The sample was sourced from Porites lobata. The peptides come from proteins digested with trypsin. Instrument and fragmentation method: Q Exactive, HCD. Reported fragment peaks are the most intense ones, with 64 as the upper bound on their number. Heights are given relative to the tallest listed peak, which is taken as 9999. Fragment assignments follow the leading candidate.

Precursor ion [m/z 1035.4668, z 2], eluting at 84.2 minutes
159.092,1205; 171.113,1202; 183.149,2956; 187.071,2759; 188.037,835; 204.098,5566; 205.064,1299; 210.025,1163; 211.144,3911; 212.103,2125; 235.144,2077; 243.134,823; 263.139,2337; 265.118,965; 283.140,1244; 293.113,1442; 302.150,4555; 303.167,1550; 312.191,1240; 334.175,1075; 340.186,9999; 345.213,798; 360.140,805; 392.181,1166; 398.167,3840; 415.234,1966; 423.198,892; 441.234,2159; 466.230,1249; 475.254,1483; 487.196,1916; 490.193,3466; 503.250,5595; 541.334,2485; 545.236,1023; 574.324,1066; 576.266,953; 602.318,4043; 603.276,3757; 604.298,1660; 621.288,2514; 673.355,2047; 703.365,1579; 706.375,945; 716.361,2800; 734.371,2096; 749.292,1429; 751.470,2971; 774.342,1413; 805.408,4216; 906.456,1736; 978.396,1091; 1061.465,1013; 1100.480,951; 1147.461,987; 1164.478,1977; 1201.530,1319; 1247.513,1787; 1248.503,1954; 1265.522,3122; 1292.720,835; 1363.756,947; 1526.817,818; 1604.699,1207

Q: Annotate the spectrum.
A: 204.10: y2 +AN; 303.17: y3 +V; 466.23: y4 +Y; 805.41: y7 +PLE; 906.46: y8 +T; 205.06: b2 +GM(ox); 487.20: b5 +PNA; 749.29: b7 +DF; 978.40: b9 +TQ; 1164.48: b10 +W; 1265.52: b11 +T; 1604.70: b14 +PLE; 187.07: y2-NH3; 423.20: b5-CH4SO; 1100.48: b10-CH4SO; 1147.46: b10-NH3; 1201.53: b11-CH4SO; 1247.51: b11-H2O; 1248.50: b11-NH3; 283.14: int. PNA; 312.19: int. TPL; 334.18: int. YVA; 340.19: int. PLE; 392.18: int. EYV; 398.17: int. PNAD; 441.23: int. TPLE; 503.25: int. PLEY; 545.24: int. PNADF; 602.32: int. PLEYV; 673.36: int. PLEYVA; 159.09: imm. W

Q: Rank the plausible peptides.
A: GM(ox)PNADFTQWTPLEYVAN [95%]

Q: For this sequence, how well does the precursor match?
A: Expected m/z 1035.4673; deviation -0.5 ppm.

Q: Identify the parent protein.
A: Dihydropteridine reductase (PLOB_00025115, A0ABN8MTD1), residues 186 to 203.

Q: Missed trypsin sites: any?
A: No missed cleavages.